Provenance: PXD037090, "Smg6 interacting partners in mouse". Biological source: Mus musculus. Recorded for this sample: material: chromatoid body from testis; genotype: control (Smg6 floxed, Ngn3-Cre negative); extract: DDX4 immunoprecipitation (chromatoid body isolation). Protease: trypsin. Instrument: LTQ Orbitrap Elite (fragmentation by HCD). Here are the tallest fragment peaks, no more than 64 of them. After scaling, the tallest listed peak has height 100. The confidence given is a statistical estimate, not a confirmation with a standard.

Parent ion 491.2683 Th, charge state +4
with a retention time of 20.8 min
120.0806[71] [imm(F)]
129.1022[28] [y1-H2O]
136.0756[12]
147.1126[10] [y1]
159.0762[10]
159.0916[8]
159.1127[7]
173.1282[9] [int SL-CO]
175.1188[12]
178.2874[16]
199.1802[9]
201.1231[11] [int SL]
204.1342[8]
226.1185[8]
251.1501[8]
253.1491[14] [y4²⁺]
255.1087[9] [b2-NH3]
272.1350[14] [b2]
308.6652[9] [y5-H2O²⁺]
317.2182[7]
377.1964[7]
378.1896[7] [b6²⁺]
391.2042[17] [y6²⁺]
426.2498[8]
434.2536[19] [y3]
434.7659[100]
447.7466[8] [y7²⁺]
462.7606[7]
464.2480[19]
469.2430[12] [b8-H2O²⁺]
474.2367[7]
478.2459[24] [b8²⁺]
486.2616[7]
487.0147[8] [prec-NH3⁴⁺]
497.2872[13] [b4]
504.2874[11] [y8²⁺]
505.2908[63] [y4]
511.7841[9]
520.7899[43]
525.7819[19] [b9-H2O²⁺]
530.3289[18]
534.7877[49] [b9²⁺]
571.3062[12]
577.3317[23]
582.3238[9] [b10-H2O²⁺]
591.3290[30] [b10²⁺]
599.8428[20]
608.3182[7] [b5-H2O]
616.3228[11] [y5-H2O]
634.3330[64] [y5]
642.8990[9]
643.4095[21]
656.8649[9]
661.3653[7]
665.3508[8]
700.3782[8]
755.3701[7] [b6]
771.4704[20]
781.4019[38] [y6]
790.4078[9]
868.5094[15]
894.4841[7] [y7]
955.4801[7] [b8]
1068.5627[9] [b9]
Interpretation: DRPKEESLLLFEAMRK
Conf.: 0.99
PTMs: none; Precursor error: +1.9 ppm; Matched intensity: 55%; Cleavages seen: 10 of 15; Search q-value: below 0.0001; Neutral mass: 1961.044 Da; Order not shown by the fragments: D1-R2, P3-K4, S7-L8, M14-R15